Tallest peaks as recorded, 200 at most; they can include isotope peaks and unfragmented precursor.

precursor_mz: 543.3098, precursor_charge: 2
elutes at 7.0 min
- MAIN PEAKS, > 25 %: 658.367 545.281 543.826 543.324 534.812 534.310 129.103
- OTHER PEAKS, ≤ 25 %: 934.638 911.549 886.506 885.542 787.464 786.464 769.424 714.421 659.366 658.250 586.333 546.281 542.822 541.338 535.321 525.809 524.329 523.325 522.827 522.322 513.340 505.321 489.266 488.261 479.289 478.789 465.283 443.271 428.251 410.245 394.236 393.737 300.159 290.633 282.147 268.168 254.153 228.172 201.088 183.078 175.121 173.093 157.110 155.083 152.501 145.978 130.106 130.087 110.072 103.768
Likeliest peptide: EAVKLGGGQAR
Est. probability: 0.99
Molecular formula: C45H80N16O15
Monoisotopic mass: 1084.5989 Da
Mass error: +5.7 ppm
Cleavages seen: 7 of 10
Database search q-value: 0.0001
Protein: Acetyl-CoA carboxylase (DEACI_2480, A0A8S0WZ59)
Position in protein: 15-25
Taxon: Acididesulfobacillus acetoxydans
Order not shown by the fragments: G7-A10
What each peak is:
  157.11 y1-H2O
  173.09 a2
  175.12 y1
  183.08 b2-H2O
  201.09 b2
  228.17 VK internal
  282.15 b3-H2O
  300.16 b3
  393.74 y8 2+
  394.24 y8 2+ 13C
  410.25 b4-H2O
  428.25 b4
  443.27 y9 2+
  478.79 y10 2+
  479.29 y10 2+ 13C
  488.26 y5
  489.27 y5 13C
  513.34 a5
  523.33 b5-H2O
  524.33 b5-H2O 13C
  534.31 prec-H2O 2+
  534.81 prec-H2O 2+ 13C
  541.34 b5
  545.28 y6
  546.28 y6 13C
  658.37 y7
  659.37 y7 13C
  786.46 y8
  787.46 y8 13C
  885.54 y9

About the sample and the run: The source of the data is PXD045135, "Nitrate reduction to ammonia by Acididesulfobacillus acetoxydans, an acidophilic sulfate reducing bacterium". The specimen is from Acididesulfobacillus acetoxydans. Cleavage enzyme: trypsin. Spectra from Orbitrap Exploris 480, fragmentation method HCD.